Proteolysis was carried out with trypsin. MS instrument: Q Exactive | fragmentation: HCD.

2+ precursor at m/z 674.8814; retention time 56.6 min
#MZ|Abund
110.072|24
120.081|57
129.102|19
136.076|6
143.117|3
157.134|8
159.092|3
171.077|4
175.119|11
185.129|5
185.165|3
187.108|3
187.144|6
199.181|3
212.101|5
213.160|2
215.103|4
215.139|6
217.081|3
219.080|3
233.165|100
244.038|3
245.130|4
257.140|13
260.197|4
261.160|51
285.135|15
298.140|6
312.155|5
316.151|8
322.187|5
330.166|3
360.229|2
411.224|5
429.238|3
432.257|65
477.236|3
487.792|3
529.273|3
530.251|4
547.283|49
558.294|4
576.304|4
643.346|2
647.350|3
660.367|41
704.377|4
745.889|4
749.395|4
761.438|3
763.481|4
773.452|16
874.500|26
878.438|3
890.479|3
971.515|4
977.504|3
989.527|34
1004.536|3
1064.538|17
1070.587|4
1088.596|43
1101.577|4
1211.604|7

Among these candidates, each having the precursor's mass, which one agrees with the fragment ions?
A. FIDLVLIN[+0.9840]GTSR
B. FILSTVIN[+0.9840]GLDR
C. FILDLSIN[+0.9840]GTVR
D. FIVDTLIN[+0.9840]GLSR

Best fit: D

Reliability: confident
Fragment matches: immonium F = 120.081 | y1 = 175.119 | internal-IV-CO = 185.165 | internal-VD-CO = 187.108 | internal-TL-CO = 187.144 | internal-IV = 213.160 | internal-VD = 215.103 | internal-TL = 215.139 | internal-DT = 217.081 | a2 = 233.165 | b2 = 261.160 | internal-VDT-H2O = 298.140 | internal-DTL-H2O = 312.155 | internal-VDT = 316.151 | internal-DTL = 330.166 | b3 = 360.229 | y8-NH3++ = 429.238 | y4 = 432.257 | y5-H2O = 529.273 | y5 = 547.283 | b5-H2O = 558.294 | b5 = 576.304 | y6-NH3 = 643.346 | y6 = 660.367 | y7 = 773.452 | y8 = 874.500 | y9-H2O = 971.515 | y9 = 989.527 | b10-NH3 = 1070.587 | y10 = 1088.596